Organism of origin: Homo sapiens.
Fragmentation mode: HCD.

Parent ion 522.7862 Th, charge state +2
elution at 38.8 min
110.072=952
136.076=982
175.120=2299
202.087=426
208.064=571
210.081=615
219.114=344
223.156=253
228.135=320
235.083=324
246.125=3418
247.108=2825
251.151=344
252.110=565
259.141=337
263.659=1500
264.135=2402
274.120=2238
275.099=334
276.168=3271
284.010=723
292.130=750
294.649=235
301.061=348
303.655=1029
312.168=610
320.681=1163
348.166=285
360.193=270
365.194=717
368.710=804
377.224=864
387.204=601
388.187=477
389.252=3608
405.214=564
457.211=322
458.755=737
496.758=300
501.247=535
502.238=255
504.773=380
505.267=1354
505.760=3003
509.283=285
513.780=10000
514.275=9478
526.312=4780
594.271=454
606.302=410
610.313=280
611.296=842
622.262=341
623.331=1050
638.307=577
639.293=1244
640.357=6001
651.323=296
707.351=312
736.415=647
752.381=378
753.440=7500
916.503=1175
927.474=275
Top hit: QYLNHITR (0.99)
Monoisotopic mass: 1043.5512 Da
Taxon: Homo sapiens
Neutral mass: 1043.558 Da
Order not fixed by the main ion series: none
Peak labels:
immonium H	110.07
immonium Y	136.08
y1	175.12
internal HI-CO	223.16
internal LN	228.14
internal HI	251.15
internal NH	252.11
y2-NH3	259.14
y4^2	263.66
a2	264.14
b2-H2O	274.12
y2	276.17
b2	292.13
y5-NH3^2	312.17
y5^2	320.68
internal LNH	365.19
y6-NH3^2	368.71
y6^2	377.22
b3-H2O	387.20
b3-NH3	388.19
y3	389.25
b3	405.21
y7^2	458.76
b4-H2O	501.25
y4-NH3	509.28
precursor-H2O^2	513.78
precursor-NH3^2	514.28
y4	526.31
y5-NH3	623.33
b5-H2O	638.31
b5-NH3	639.29
y5	640.36
y6-NH3	736.42
b6-NH3	752.38
y6	753.44
y7	916.50